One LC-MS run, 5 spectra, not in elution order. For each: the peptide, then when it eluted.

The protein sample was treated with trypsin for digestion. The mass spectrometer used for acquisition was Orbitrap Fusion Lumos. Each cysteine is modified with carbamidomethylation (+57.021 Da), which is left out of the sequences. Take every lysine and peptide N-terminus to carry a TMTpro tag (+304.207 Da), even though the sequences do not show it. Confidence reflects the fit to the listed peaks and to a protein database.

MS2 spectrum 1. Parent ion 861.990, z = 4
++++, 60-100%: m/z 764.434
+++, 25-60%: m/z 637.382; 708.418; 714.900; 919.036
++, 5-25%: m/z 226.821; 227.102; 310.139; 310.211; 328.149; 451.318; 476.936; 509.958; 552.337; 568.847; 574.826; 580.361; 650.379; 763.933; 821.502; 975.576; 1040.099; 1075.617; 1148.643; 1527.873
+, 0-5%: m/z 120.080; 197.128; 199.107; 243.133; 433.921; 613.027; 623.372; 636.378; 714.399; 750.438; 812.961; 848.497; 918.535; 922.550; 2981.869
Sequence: AQAEKYEVPVIIEAFPETLAGEK [confident]
Ions assigned: 120.080 Imm-F, 197.128 internal-VP, 199.107 internal-PE-28, 227.102 internal-PE, 243.133 internal-IE, 310.139 internal-PET-18, 310.211 internal-PVI, 328.149 internal-PET, 451.318 y1, 552.337 internal-PVIIE, 568.847 b5^2, 574.826 y8^2, 580.361 y2, 623.372 internal-PVIIEA, 637.382 y3, 650.379 b6^2, 708.418 y4, 714.900 b7^2, 764.434 b8^2, 812.961 b9^2, 821.502 y5, 919.036 b11^2, 922.550 y6, 975.576 b12^2, 1040.099 b13^2, 1075.617 b14^2, 1148.643 y8, 1527.873 b8
RT (min): 88.6

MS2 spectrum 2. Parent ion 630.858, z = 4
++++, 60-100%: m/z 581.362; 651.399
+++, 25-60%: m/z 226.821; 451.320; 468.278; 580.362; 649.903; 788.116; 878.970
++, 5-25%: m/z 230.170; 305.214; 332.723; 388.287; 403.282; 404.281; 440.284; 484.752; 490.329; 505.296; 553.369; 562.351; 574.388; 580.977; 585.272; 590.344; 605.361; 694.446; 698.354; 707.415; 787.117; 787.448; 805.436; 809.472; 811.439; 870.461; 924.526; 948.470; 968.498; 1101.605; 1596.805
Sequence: YILDGKDNNDIAEK [confident]
Ions assigned: 305.214 whole tag, 440.284 a1, 451.320 y1, 468.278 b1, 490.329 internal-GK, 553.369 a2, 562.351 y2-18, 580.362 y2, 581.362 b2, 605.361 internal-DGK, 649.903 b6^2, 651.399 y3, 694.446 b3, 707.415 b7^2, 809.472 b4, 870.461 b10-17^2, 878.970 b10^2
RT (min): 64.0

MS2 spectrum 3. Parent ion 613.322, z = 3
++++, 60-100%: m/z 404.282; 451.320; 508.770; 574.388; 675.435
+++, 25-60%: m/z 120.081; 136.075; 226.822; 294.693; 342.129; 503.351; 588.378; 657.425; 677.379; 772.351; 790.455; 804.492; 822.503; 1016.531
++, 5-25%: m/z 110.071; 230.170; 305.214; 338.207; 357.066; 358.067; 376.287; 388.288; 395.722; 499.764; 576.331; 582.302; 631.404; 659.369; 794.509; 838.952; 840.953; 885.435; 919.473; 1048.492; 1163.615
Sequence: VGDTLYLCTAHQR [confident]
Ions assigned: 110.071 Imm-H, 136.075 Imm-Y, 305.214 whole tag, 376.287 a1, 404.282 b1, 576.331 b3, 659.369 b4-18, 677.379 b4, 772.351 y6, 790.455 b5, 885.435 y7, 1048.492 y8
Likely interfering peptide: VVATFPEDSHK/3 at m/z 613.35, with 451.320 y1, 503.351 b2, 574.388 b3, 588.378 y2, 675.435 b4, 822.503 b5, 919.473 y5, 1016.531 y6
RT (min): 56.3

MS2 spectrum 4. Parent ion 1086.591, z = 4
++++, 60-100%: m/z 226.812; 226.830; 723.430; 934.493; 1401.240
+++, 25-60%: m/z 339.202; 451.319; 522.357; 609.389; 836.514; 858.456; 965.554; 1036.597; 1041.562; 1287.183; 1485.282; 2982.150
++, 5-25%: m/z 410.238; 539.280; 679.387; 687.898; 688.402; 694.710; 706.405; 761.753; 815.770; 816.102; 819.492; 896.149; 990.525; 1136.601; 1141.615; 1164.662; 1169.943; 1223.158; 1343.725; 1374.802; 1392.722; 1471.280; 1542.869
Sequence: RNFIEGDKVNQGDSLYQIDPAPLQAELNSAK [confident]
Ions assigned: 339.202 internal-PLQ, 410.238 internal-APLQ, 451.319 y1, 522.357 y2, 539.280 internal-PLQAE, 609.389 y3, 679.387 y10-17^2, 687.898 y10^2, 688.402 y10^2 isotope, 694.710 b13^3, 706.405 y4-17, 723.430 y4, 815.770 b16^3, 816.102 b16^3 isotope, 819.492 y5-17, 836.514 y5, 858.456 b17^3, 896.149 b18^3, 934.493 b19^3, 965.554 y6, 990.525 b21^3, 1036.597 y7, 1041.562 b13^2, 1136.601 b7, 1141.615 b15^2, 1164.662 y8, 1169.943 b26^3, 1223.158 b16^2, 1287.183 b17^2, 1343.725 b18^2, 1392.722 b19-17^2, 1401.240 b19^2, 1485.282 b21^2, 1542.869 y12
RT (min): 79.4

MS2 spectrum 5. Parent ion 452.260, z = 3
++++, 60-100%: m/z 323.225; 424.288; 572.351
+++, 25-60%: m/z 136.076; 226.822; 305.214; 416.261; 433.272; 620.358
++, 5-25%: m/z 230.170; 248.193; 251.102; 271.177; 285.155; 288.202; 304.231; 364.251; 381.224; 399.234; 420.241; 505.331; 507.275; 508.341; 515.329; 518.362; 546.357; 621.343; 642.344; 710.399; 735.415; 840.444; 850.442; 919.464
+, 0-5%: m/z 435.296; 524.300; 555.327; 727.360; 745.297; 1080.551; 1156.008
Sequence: LSDYGVQLR [confident]
Ions assigned: 136.076 Imm-Y, 271.177 y2-17, 285.155 internal-GVQ, 288.202 y2, 305.214 whole tag, 399.234 y3-17, 416.261 y3, 505.331 b2, 515.329 y4, 555.327 y5-17, 572.351 y5, 620.358 b3, 735.415 y6, 840.444 b5, 850.442 y7, 919.464 y8-18
RT (min): 48.2